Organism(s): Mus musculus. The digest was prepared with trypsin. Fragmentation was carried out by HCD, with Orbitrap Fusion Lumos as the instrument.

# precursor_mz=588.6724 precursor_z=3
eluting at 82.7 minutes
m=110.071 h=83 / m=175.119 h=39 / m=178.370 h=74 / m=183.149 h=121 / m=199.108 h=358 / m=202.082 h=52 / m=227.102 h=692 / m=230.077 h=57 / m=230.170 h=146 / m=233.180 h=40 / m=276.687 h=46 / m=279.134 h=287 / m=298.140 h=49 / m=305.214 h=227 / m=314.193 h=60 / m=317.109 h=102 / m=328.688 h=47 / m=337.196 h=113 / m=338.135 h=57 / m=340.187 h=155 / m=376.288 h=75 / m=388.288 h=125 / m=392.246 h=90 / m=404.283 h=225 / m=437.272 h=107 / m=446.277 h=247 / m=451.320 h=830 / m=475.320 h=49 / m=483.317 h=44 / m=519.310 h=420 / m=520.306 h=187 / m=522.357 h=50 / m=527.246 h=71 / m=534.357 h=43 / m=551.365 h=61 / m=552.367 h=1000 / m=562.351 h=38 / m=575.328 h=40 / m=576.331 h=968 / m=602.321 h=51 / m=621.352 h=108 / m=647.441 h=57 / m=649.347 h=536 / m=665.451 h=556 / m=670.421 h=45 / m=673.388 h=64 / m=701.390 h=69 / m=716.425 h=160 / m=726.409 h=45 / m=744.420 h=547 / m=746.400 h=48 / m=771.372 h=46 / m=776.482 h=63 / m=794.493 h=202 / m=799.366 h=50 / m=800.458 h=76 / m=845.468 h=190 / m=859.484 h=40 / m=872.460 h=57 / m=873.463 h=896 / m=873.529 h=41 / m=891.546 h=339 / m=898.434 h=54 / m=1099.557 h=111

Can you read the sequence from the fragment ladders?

The neutral mass is 1762.995 Da for the 3+ precursor at m/z 588.6724.

For the y series, read from the C-terminus and start from water plus a proton (19.018):
y1 451.320: +432.302 = K(+304.21)
y2 552.367: +101.047 = T
y3 665.451: +113.084 = L/I
y4 794.493: +129.042 = E
y5 891.546: +97.053 = P
From the last y ion up to MH+: 872.46 = a gap (residues unknown)

b series, read from the N-terminus, beginning at a proton (1.007):
b1 404.283: +403.276 = V with the terminal +304.21
b2 519.310: +115.027 = D
b3 576.331: +57.021 = G
b4 673.388: +97.057 = P
b5 744.420: +71.032 = A
b6 873.463: +129.043 = E
b8 1099.557: +226.094 = a gap consistent with E + P
Going from the last b ion to the whole peptide (MH+ minus water): 646.44 = a gap (residues unknown)

The peptide (+304.21)-VDGPAEPELTK(+304.21) is the match, with a theoretical mass of 1762.996 Da. Note that the steps do not separate L from I.

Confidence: 99%
Peak assignments: 199.108: EP-CO internal | 227.102: EP internal | 276.687: y2++ | 298.140: PAE internal | 305.214: whole tag | 340.187: PEL internal | 376.288: a1 | 404.283: b1 | 437.272: y5-H2O++ | 446.277: y5++ | 451.320: y1 | 519.310: b2 | 534.357: y2-H2O | 552.367: y2 | 576.331: b3 | 647.441: y3-H2O | 665.451: y3 | 673.388: b4 | 716.425: a5 | 726.409: b5-H2O | 744.420: b5 | 776.482: y4-H2O | 794.493: y4 | 845.468: a6 | 873.463: b6 | 873.529: y5-H2O | 891.546: y5 | 1099.557: b8